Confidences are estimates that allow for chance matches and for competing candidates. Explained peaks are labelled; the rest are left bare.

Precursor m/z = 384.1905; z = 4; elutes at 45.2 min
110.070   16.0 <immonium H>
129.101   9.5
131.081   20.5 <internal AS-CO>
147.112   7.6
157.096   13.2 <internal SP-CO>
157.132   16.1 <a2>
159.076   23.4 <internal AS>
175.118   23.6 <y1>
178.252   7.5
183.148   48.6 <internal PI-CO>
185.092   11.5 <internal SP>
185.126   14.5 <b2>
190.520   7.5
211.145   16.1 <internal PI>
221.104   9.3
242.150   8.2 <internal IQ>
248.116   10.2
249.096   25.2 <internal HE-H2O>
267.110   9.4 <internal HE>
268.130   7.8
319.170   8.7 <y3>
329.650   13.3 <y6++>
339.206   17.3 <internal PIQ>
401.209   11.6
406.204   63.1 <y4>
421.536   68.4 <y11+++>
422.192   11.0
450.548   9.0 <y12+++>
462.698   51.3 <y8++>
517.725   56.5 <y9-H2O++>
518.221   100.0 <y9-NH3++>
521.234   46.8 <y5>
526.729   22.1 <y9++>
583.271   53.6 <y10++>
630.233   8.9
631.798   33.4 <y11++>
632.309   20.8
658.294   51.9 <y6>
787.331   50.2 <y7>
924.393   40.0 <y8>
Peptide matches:
1. IASPIQHEHDSGSR (99%)
PTMs: none; Mass error: -0.2 ppm; Bond coverage: 11 of 13; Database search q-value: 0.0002; Precursor neutral mass: 1532.733 Da

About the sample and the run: Yeast (Saccharomyces cerevisiae) strains expressing HA-tagged Tom40 or a Tom40-18 variant were compared with a pdr5-deletion strain carrying the empty p426-ADH vector, four replicates each. The design likely probes proteins associated with the mitochondrial outer membrane translocase Tom40. Sample conditions: organism: Saccharomyces cerevisiae. Digestion enzyme: trypsin. How were the ions fragmented? By HCD.